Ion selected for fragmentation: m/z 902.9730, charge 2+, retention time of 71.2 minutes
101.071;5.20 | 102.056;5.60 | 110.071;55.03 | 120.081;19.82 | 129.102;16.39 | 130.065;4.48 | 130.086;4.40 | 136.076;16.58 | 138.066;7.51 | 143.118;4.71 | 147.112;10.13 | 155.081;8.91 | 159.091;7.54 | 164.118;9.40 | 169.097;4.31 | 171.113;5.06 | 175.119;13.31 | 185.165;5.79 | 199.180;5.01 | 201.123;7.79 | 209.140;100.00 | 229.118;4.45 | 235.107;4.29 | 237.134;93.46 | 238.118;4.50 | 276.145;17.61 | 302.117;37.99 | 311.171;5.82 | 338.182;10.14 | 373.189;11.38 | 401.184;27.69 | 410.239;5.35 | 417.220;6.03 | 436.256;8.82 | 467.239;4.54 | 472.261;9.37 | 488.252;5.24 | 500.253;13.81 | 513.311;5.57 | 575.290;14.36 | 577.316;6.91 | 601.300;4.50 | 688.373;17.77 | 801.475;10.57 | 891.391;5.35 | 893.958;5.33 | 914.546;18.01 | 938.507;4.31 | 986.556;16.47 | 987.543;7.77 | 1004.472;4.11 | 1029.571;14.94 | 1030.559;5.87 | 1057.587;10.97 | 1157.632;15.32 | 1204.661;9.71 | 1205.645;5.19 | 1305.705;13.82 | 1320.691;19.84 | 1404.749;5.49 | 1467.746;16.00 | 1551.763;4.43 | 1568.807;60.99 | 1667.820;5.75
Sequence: HVTFYQDLILSAGQGR
ID confidence: very high, 99%
Elemental formula: C81H125N23O24
Calculated mass: 1803.9268 Da
Matched intensity: 59%
Bonds covered: 11 of 15
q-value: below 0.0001
Protein match: THO complex subunit 6 (THOC6, Q86W42)
Taxon: Homo sapiens
Measured neutral mass: 1803.931 Da
What each peak is:
m/z 101.071: Imm-Q
m/z 110.071: Imm-H
m/z 120.081: Imm-F
m/z 136.076: Imm-Y
m/z 175.119: y1
m/z 201.123: int. VT
m/z 209.140: a2
m/z 229.118: int. DL
m/z 237.134: b2
m/z 338.182: b3
m/z 417.220: y4
m/z 467.239: b4-H2O
m/z 488.252: y5
m/z 575.290: y6
m/z 688.373: y7
m/z 891.391: b7
m/z 893.958: prec-H2O++
m/z 914.546: y9
m/z 1029.571: y10
m/z 1157.632: y11
m/z 1320.691: y12
m/z 1467.746: y13
m/z 1568.807: y14

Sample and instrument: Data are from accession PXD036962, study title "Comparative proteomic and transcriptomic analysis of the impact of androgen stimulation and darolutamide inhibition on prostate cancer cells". The sample derives from Homo sapiens. The digesting enzyme was trypsin. The fragmentation method was HCD, and the measurements were made on Q Exactive Plus.